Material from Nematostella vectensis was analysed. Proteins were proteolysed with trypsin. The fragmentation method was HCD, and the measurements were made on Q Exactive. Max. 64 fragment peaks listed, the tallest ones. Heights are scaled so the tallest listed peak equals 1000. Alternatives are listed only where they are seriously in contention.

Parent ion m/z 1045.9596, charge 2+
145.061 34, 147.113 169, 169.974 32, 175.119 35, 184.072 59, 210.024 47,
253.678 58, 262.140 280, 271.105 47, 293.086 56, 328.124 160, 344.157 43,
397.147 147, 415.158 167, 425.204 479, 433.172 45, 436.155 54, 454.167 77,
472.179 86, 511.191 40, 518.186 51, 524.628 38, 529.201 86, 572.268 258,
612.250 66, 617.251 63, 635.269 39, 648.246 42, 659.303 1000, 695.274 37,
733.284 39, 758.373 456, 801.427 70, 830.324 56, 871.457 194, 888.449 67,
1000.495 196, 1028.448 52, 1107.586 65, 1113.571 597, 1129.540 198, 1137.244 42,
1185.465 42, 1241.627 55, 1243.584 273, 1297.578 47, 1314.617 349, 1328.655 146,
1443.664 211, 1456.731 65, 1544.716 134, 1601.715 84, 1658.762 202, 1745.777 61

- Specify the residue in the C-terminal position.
  K = lysine.

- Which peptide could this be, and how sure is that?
  SGSGGSGGTEANEEIVSFYDK [confident]

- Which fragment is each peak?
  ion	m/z
b2	145.06
y1	147.11
y2	262.14
b4-H2O	271.11
b5-H2O	328.12
b6-H2O	415.16
y3	425.20
b6	433.17
b7-H2O	472.18
b8-H2O	529.20
y4	572.27
y5	659.30
y6	758.37
b11-H2O	830.32
y7	871.46
y8	1000.50
y9	1129.54
y10	1243.58
y11-NH3	1297.58
y11	1314.62
y12	1443.66
y13	1544.72
y14	1601.72
y15	1658.76
y16	1745.78

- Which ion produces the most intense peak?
  m/z 659.303 corresponds to y5, i.e. the last 5 residues (SFYDK), charge 1+.

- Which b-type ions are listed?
  b2 and b6.

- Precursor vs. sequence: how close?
  The deviation from the calculated m/z of 1045.9611 is -1.4 ppm.

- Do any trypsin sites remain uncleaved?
  None present.